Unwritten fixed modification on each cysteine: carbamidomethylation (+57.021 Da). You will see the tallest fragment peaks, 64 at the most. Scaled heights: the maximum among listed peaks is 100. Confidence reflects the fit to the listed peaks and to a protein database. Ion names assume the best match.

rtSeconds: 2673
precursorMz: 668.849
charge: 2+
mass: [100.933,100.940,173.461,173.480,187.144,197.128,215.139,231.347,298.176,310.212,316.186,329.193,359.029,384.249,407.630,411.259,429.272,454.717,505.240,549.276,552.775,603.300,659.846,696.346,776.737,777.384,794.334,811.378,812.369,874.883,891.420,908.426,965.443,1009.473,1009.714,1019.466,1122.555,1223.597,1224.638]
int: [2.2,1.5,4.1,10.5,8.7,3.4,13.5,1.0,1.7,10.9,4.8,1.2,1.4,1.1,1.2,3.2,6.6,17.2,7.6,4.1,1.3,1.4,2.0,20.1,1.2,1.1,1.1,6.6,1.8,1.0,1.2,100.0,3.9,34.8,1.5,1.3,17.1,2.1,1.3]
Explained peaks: 329.193 [y3 +GPR]; 549.276 [y5 +GY]; 696.346 [y6 +F]; 811.378 [y7 +D]; 908.426 [y8 +P]; 454.717 [y8 2+]; 1009.473 [y9 +T]; 505.240 [y9 2+]; 1122.555 [y10 +I]; 1223.597 [y11 +T]; 215.139 [b2 +LT]; 429.272 [b4 +IT]; 552.775 [y10-H2O 2+]; 603.300 [y11-H2O 2+]; 197.128 [b2-H2O]; 310.212 [b3-H2O]; 411.259 [b4-H2O]; 187.144 [a2]; 659.846 [prec-H2O 2+]; 298.176 [int(TIT-H2O)]; 316.186 [int(TIT)]
Shortlist:
1) LTITPDFGYGPR: 0.99
PTMs: none; Molecular formula: C62H93N15O18; Bond coverage: 8 of 11; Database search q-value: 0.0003; Protein match: peptidylprolyl isomerase (fkh1, B6K626); Position in protein: 75-86; Organism: Schizosaccharomyces japonicus; Order taken from the database: G8-Y9, G10-R12

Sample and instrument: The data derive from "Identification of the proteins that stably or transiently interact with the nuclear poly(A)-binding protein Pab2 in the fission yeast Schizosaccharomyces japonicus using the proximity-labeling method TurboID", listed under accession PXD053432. Sample: Schizosaccharomyces japonicus. Sample details: material: vegetative cells; genotype: Pab2-TurboID fusion; treatment: bait: Pab2-TurboID proximity labeling; extract: streptavidin enrichment of biotinylated proteins. Digested with trypsin. The mass spectrometer used was Orbitrap Fusion, with HCD as the fragmentation method.